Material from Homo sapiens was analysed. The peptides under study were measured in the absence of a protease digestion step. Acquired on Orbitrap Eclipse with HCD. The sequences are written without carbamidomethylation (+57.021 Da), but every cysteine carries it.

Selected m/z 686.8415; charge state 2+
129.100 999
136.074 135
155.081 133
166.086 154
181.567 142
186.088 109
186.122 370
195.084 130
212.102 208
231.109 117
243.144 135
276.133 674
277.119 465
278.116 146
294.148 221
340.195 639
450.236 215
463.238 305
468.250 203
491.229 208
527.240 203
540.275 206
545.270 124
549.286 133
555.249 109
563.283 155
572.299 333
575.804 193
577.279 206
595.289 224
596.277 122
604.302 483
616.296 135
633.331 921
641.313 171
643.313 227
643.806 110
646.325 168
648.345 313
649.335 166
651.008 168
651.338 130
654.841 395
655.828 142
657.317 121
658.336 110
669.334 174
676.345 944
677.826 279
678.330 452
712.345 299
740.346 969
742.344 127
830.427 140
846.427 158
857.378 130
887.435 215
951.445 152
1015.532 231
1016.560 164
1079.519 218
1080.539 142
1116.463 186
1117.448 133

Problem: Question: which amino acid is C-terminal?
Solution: Phenylalanine, i.e. F.

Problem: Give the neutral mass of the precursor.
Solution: The expression (m/z − 1.00728) × 2 evaluates to 1371.668 Da.

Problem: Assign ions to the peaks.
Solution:
y1: 166.09
b2: 186.12
internal PGG: 212.10
b3: 243.14
y2-H2O: 276.13
y2-NH3: 277.12
y2: 294.15
internal PGGK: 340.20
b5-CH4SO: 463.24
b5: 527.24
b12^2: 540.28
b7-CH4SO: 577.28
b13-H2O^2: 595.29
b13^2: 604.30
y6: 633.33
prec-CH4SO^2: 654.84
y13^2: 658.34
b8-CH4SO: 676.35
prec-H2O^2: 677.83
prec-NH3^2: 678.33
b8: 740.35
b10-CH4SO: 830.43
b11: 951.45

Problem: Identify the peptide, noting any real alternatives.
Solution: GKGM[Oxidation]HGGVPGGKQF (99%)

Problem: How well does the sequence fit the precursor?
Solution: theoretical_mz=686.8432; error=-2.4 ppm.

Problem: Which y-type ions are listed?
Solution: y1, y2, y6 and y13.

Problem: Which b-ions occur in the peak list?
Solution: b2, b3, b5, b8, b11, b12 and b13.

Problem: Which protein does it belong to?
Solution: Extracellular glycoprotein lacritin (LACRT, Q9GZZ8), residues 103 to 116.